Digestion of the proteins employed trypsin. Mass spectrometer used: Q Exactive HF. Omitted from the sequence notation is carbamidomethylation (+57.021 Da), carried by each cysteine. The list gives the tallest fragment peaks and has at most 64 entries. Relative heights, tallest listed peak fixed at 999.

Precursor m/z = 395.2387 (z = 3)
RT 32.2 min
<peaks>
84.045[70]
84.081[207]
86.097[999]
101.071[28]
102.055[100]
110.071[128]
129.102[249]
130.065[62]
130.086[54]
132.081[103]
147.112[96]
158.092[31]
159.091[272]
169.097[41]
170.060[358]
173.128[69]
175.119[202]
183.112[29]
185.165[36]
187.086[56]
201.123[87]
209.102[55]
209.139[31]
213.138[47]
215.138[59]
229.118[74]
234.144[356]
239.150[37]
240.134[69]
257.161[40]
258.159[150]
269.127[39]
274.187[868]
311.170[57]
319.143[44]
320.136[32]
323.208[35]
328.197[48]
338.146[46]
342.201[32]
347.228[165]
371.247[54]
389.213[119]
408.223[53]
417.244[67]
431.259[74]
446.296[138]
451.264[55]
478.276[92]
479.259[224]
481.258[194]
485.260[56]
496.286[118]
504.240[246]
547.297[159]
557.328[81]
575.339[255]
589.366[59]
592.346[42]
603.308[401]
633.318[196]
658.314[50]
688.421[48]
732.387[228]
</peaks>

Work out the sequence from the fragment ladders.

The precursor ion (m/z 395.2387, charge 3+) has a neutral mass of 1182.694 Da.

y ladder as read from the C-terminus, with water plus a proton (19.018) as the base:
y1 147.112: +128.094 = K
y2 234.144: +87.032 = S
y3 347.228: +113.084 = L/I
y4 446.296: +99.068 = V
y5 575.339: +129.043 = E
y6 688.421: +113.082 = L/I
From the final y ion to the whole peptide (MH+): 495.28 = an open gap

b ladder from the N-terminus, baseline proton = 1.007:
b2 257.161: +256.154 = a gap (could be K + Q, in either order)
b3 328.197: +71.036 = A
b5 496.286: +168.089 = a gap (could be A + P, in either order)

These singly charged ions give only part of the sequence: [256.154 Da]A[168.089 Da]LEVLSK. L stands for leucine or isoleucine, which have the same mass.

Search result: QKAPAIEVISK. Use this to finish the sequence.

QK accounts for the 256.154 gap (calc. 256.154).
PA accounts for the 168.089 gap (calc. 168.090).
Whole peptide: calculated 1182.697 Da, measured 1182.694.

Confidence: near certain, 99%
Peak annotations:
mz,ion
147.112,y1
234.144,y2
347.228,y3
446.296,y4
575.339,y5
688.421,y6
257.161,b2
328.197,b3
496.286,b5
129.102,y1-H2O
130.086,y1-NH3
215.138,y4-NH3 2+
557.328,y5-H2O
239.150,b2-H2O
240.134,b2-NH3
311.170,b3-NH3
408.223,b4-NH3
478.276,b5-H2O
479.259,b5-NH3
592.346,b6-NH3
101.071,a1
342.201,internal-IEV
84.045,immonium E-H2O
84.081,immonium K-NH3
86.097,immonium L/I
102.055,immonium E